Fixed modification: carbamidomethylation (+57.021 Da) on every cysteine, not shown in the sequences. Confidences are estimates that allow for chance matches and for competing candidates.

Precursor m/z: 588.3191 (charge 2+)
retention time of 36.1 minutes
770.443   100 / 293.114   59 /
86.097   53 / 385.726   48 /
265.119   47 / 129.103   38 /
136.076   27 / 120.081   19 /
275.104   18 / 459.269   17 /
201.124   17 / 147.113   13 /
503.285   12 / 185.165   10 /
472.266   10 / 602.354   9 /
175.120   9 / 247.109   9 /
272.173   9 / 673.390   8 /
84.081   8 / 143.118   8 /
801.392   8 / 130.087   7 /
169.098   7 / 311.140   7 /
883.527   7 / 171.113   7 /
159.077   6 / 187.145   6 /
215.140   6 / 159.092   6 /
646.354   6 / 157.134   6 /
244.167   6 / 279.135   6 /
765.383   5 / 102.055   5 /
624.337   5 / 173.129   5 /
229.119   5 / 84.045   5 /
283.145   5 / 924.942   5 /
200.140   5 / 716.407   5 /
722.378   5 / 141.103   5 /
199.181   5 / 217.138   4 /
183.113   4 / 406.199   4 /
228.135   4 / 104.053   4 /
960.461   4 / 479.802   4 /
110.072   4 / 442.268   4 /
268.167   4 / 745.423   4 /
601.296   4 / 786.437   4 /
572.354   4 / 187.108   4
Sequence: EYIPAVGEGIK
Confidence in the match: 0.99
Alternatives: none
PTMs: none | Elemental formula: C54H86N12O17 | Theoretical neutral mass: 1174.6234 Da | Precursor error: +0.2 ppm | Cleavages seen: 6 of 10 | Measured neutral mass: 1174.624 Da | Stretches of unproven order: E1-Y2, G7-I10
Annotation: 84.045 immonium E-H2O | 84.081 immonium K-NH3 | 86.097 immonium L/I | 102.055 a1 | 129.103 y1-H2O | 130.087 y1-NH3 | 136.076 immonium Y | 141.103 internal PA-CO | 143.118 internal AV-CO | 147.113 y1 | 169.098 internal PA | 171.113 internal AV | 228.135 internal AVG | 265.119 a2 | 268.167 internal PAV | 275.104 b2-H2O | 293.114 b2 | 385.726 y8^2 | 406.199 b3 | 442.268 y9^2 | 503.285 y5 | 602.354 y6 | 673.390 y7 | 770.443 y8 | 883.527 y9

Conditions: Sample details: organism: mouse cecal microbiota; treatment: 100% U-13C glucose labelling; medium: deoxygenated M9 medium with 0.3 g/L sodium thioglycolate; setting: anaerobic incubation. Protein cleavage by trypsin. Acquisition details: instrument Orbitrap Fusion Lumos, fragmentation HCD.